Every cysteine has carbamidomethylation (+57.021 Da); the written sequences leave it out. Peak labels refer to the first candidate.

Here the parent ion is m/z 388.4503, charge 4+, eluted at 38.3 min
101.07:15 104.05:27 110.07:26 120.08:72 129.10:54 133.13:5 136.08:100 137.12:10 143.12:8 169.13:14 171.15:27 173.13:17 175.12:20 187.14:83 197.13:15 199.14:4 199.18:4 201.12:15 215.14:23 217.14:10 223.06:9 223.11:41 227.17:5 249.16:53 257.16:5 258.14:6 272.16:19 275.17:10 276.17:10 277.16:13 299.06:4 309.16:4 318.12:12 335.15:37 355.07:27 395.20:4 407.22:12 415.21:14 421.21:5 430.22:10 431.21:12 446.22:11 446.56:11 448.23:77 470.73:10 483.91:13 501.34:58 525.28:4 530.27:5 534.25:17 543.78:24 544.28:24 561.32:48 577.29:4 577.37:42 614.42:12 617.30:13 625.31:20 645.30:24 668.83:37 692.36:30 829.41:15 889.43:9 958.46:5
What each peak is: 175.12 (y1), 335.15 (y2), 448.23 (y3), 561.32 (y4), 692.36 (y5), 829.41 (y6), 415.21 (y6(2+)), 958.46 (y7), 543.78 (y8(2+)), 625.31 (y9(2+)), 668.83 (y10(2+)), 446.22 (y10(3+)), 483.91 (y11(3+)), 215.14 (b2), 430.22 (b7(2+)), 318.12 (y2-NH3), 470.73 (y7-H2O(2+)), 197.13 (b2-H2O), 421.21 (b7-H2O(2+)), 187.14 (a2), 173.13 (int LS-CO), 199.18 (int IL-CO), 201.12 (int LS), 227.17 (int IL), 258.14 (int KE), 395.20 (int KEH), 104.05 (immonium M), 110.07 (immonium H), 136.08 (immonium Y), 446.56 (y10(3+) M+1), 544.28 (y8(2+) M+1)
Potential peptides:
- TLSYKEHMILCR, 0.99
Monoisotopic mass: 1549.7745 Da | Share of listed intensity explained: 54% | Protein match: Glutathione S-transferase C-terminal domain-containing protein (GSTCD, Q8NEC7) | Protein's organism: Homo sapiens | Observed mass: 1549.772 Da | Residues the ladder does not order: none

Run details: The sample is from Homo sapiens. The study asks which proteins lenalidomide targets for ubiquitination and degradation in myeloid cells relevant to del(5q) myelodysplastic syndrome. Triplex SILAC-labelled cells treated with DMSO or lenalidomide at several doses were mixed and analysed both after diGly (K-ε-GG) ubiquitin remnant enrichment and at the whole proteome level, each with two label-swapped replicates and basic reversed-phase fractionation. Protein digestion was performed with trypsin. Peptide fragmentation: HCD.